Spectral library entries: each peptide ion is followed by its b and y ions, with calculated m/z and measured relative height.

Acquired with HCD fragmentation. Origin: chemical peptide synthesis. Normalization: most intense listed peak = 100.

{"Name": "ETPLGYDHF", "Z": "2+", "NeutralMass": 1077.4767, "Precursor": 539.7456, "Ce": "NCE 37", "peak_mz": [166.09, 231.10, 303.15, 376.17, 418.17, 424.70, 475.22, 581.24, 638.26, 751.34, 848.39], "I": [18, 11, 77, 1, 30, 26, 1, 11, 100, 58, 24], "label": ["y1", "b2", "y2", "y6++", "y3", "y7++", "y8++", "y4", "y5", "y6", "y7"]}

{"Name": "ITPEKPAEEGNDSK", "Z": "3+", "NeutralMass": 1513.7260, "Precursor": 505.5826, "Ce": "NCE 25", "peak_mz": [147.11, 215.14, 234.14, 349.17, 463.21, 473.71, 520.24, 537.76, 602.28, 649.28, 650.80, 684.82, 701.33, 778.32, 849.36, 946.41, 1074.51, 1203.55], "I": [1, 19, 7, 1, 1, 1, 1, 6, 2, 1, 100, 1, 8, 1, 1, 13, 1, 1], "label": ["y1", "b2", "y2", "y3", "y4", "y9++", "y5", "y10++", "y11++", "y6", "y12++", "b13++", "y13++", "y7", "y8", "y9", "y10", "y11"]}

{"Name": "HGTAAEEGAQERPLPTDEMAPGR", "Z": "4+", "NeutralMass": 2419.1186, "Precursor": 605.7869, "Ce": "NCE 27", "peak_mz": [165.10, 175.12, 195.09, 200.62, 232.14, 266.14, 284.13, 329.19, 348.65, 367.17, 377.16, 400.23, 412.68, 413.19, 438.21, 487.22, 531.27, 541.23, 549.27, 567.25, 619.28, 660.31, 670.34, 696.29, 724.35, 730.34, 734.86, 753.32, 772.88, 775.34, 798.89, 823.40, 834.41, 862.92, 876.39, 880.91, 927.44, 945.43, 973.44, 1010.96, 1027.48], "I": [8, 5, 5, 4, 2, 4, 4, 59, 8, 4, 15, 48, 6, 6, 14, 11, 50, 4, 5, 18, 15, 17, 3, 8, 100, 2, 7, 20, 4, 17, 15, 18, 5, 14, 7, 30, 5, 55, 3, 4, 4], "label": ["y3++", "y1", "b2", "y4++", "y2", "y5++", "b6++", "y3", "b7++", "b4", "b8++", "y4", "b9++", "b12+++", "b5", "y9++", "y5", "b11++", "b16+++", "b6", "b12++", "y6", "y12++", "b7", "b14++", "b21+++", "y13++", "b8", "b15++", "y7", "y14++", "b16++", "y15++", "y16++", "y8", "b17++", "y17++", "b18++", "y9", "b19++", "y19++"]}

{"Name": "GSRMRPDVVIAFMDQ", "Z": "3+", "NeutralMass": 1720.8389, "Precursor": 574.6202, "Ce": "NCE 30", "peak_mz": [147.08, 262.10, 393.14, 400.70, 450.23, 499.76, 556.31, 591.82, 665.36, 730.88, 788.39, 789.40], "I": [51, 39, 3, 17, 5, 11, 20, 66, 100, 42, 72, 32], "label": ["y1", "y2", "y3", "b7++", "b8++", "b9++", "b10++", "b11++", "b12++", "b13++", "b14++", "y13++"]}

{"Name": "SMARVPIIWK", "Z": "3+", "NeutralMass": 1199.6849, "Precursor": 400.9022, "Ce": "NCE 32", "peak_mz": [147.11, 219.08, 223.61, 223.64, 273.15, 290.12, 321.67, 328.71, 333.19, 446.22, 446.28, 456.29, 491.81, 545.29, 557.33, 559.36, 656.41, 755.42, 868.51], "I": [56, 14, 14, 1, 8, 2, 11, 8, 100, 51, 28, 3, 57, 45, 11, 10, 12, 7, 1], "label": ["y1", "b2", "b4++", "y3++", "b5++", "b3", "b6++", "y5++", "y2", "b4", "y3", "y7++", "y8++", "b5", "y9++", "y4", "y5", "b7", "b8"]}

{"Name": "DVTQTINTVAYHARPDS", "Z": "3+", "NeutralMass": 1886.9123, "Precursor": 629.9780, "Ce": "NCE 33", "peak_mz": [106.05, 215.10, 316.15, 318.13, 341.67, 423.20, 458.72, 474.23, 508.25, 545.27, 558.78, 615.80, 672.33, 672.34, 682.33, 722.86, 786.89, 837.42, 845.39, 916.43, 1015.50, 1116.54, 1230.59, 1343.66, 1343.67, 1444.72], "I": [5, 73, 19, 16, 16, 8, 14, 16, 15, 50, 20, 55, 34, 34, 55, 56, 5, 18, 53, 100, 32, 21, 32, 6, 6, 3], "label": ["y1", "b2", "b3", "y3", "y6++", "y7++", "y8++", "y4", "y9++", "y5", "y10++", "y11++", "b12++", "y12++", "y6", "y13++", "y14++", "y15++", "y7", "y8", "y9", "y10", "y11", "b12", "y12", "y13"]}

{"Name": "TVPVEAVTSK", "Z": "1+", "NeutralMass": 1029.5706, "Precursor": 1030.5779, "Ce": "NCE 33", "peak_mz": [147.11, 201.12, 234.14, 298.18, 335.19, 434.26, 505.30, 526.29, 597.32, 634.34, 696.39, 733.41, 830.46], "I": [5, 9, 10, 10, 31, 23, 31, 4, 35, 22, 5, 3, 100], "label": ["y1", "b2", "y2", "b3", "y3", "y4", "y5", "b5", "b6", "y6", "b7", "y7", "y8"]}

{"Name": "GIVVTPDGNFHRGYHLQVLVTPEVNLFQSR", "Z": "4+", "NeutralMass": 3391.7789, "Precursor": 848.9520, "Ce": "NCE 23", "peak_mz": [171.11, 175.12, 262.15, 270.18, 369.25, 390.21, 432.24, 470.30, 537.28, 545.29, 595.81, 645.35, 650.36, 664.35, 702.04, 735.06, 764.40, 768.75, 863.47, 904.48, 940.52, 946.48, 975.17, 992.52, 996.02, 1008.85, 1041.88, 1052.56, 1074.90, 1089.57, 1102.09, 1137.57, 1152.62, 1190.62, 1265.66, 1289.68, 1315.20, 1372.22, 1402.77, 1501.84], "I": [44, 5, 6, 92, 21, 16, 4, 26, 67, 94, 27, 4, 23, 2, 5, 3, 60, 4, 22, 9, 2, 14, 40, 12, 16, 50, 53, 19, 26, 100, 32, 2, 38, 36, 17, 15, 6, 2, 10, 4], "label": ["b2", "y1", "y2", "b3", "b4", "y3", "y7++", "b5", "y4", "y9++", "y10++", "y11++", "y5", "b18+++", "b19+++", "b20+++", "y6", "b21+++", "y7", "y23+++", "y16++", "b17++", "y25+++", "y8", "b18++", "y26+++", "y27+++", "b19++", "y28+++", "y9", "b20++", "b11", "b21++", "y10", "b23++", "y11", "b24++", "b25++", "y12", "y13"]}

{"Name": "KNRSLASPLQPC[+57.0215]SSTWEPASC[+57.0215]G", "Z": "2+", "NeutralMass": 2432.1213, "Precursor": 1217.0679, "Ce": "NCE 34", "peak_mz": [236.07, 323.10, 394.14, 399.25, 486.28, 491.19, 599.36, 620.23, 670.40, 757.43, 814.41, 854.48, 967.57, 971.98, 1095.63, 1338.51], "I": [21, 31, 7, 6, 3, 100, 5, 6, 15, 15, 2, 2, 17, 7, 69, 5], "label": ["y2", "y3", "y4", "b3", "b4", "y5", "b5", "y6", "b6", "b7", "b15++", "b8", "b9", "b17++", "b10", "y12"]}

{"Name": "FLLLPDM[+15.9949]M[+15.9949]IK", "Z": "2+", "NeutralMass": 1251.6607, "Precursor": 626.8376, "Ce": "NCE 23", "peak_mz": [147.11, 261.16, 374.24, 383.68, 440.22, 487.33, 496.76, 553.30, 554.27, 584.38, 669.29, 766.35, 879.43, 992.52, 1105.60, 1106.56], "I": [1, 31, 53, 12, 5, 21, 11, 2, 2, 1, 2, 100, 24, 22, 1, 1], "label": ["y1", "b2", "b3", "y6++", "y7++", "b4", "y8++", "y9++", "y4", "b5", "y5", "y6", "y7", "y8", "y9", "b9"]}

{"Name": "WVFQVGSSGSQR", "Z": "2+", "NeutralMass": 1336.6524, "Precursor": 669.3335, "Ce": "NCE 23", "peak_mz": [175.12, 286.15, 433.22, 526.76, 534.26, 621.30, 660.35, 678.32, 777.38, 905.44, 1052.51], "I": [9, 46, 12, 33, 15, 18, 100, 91, 48, 25, 86], "label": ["y1", "b2", "b3", "y10++", "y5", "y6", "b5", "y7", "y8", "y9", "y10"]}

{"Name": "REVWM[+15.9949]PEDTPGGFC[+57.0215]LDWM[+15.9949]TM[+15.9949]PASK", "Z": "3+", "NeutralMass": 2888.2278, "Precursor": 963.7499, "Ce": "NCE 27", "peak_mz": [147.11, 234.14, 385.22, 402.23, 571.30, 650.32, 686.29, 686.30, 718.33, 797.35, 865.37, 983.43, 1059.46, 1098.46, 1160.50, 1211.54, 1371.60], "I": [9, 27, 13, 100, 13, 16, 12, 12, 87, 14, 35, 23, 23, 36, 58, 16, 20], "label": ["y1", "y2", "b3", "y4", "b4", "y6", "y11++", "b12++", "b5", "y7", "y15++", "y8", "b8", "y9", "b9", "y10", "b12"]}

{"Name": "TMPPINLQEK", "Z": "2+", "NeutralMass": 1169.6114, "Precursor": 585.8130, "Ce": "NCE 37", "peak_mz": [147.11, 233.10, 276.16, 404.21, 421.24, 469.77, 517.30, 631.34, 744.43, 841.48, 938.53], "I": [25, 13, 7, 9, 54, 100, 11, 36, 20, 83, 54], "label": ["y1", "b2", "y2", "y3", "y7++", "y8++", "y4", "y5", "y6", "y7", "y8"]}

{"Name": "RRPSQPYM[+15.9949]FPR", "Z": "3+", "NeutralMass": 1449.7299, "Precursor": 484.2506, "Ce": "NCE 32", "peak_mz": [157.11, 175.12, 210.12, 249.15, 272.17, 313.18, 361.71, 413.70, 419.24, 443.24, 497.29, 516.76, 566.28, 569.77, 590.29, 625.35, 638.82, 647.82, 729.34, 826.39, 1138.54], "I": [41, 72, 4, 48, 52, 100, 25, 65, 66, 79, 47, 98, 73, 5, 54, 15, 8, 29, 32, 79, 6], "label": ["b2++", "y1", "y3++", "b4++", "y2", "b5++", "b6++", "y6++", "y3", "b7++", "b4", "b8++", "y4", "y9++", "b9++", "b5", "b10++", "y10++", "y5", "y6", "y9"]}